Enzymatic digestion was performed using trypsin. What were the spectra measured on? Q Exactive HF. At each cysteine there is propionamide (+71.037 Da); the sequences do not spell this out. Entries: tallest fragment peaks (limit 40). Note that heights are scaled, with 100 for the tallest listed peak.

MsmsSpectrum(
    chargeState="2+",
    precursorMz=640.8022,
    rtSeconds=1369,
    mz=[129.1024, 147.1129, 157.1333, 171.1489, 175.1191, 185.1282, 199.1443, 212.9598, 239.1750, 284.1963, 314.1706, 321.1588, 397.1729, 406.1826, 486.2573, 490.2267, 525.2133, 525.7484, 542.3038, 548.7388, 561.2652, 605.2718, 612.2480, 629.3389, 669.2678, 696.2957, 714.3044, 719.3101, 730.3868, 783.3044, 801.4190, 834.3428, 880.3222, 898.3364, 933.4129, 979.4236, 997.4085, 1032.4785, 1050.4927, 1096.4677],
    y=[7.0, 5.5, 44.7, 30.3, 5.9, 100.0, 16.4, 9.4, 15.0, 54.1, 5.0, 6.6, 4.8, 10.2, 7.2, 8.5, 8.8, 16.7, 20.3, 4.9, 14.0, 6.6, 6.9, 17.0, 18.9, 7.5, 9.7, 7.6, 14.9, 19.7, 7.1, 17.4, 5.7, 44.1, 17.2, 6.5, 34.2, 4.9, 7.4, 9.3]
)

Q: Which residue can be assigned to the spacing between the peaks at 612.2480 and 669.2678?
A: The spacing comes out at 57.0198. That corresponds to glycine (G), residue mass 57.0215.

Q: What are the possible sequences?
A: ALVVDNGSGM[+15.9949]CK - 0.99

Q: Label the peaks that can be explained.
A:
ion	m/z
y1-H2O	129.10
y1	147.11
a2	157.13
int VV-CO	171.15
b2	185.13
int VV	199.14
b3	284.20
int VVD	314.17
y2	321.16
y4	525.21
y10 2+	548.74
y11 2+	605.27
y5	612.25
y6	669.27
y7-CH4SO	719.31
y7	783.30
y8-CH4SO	834.34
y8-H2O	880.32
y8	898.34
y9-CH4SO	933.41
y9	997.41
y10-CH4SO	1032.48
y10	1096.47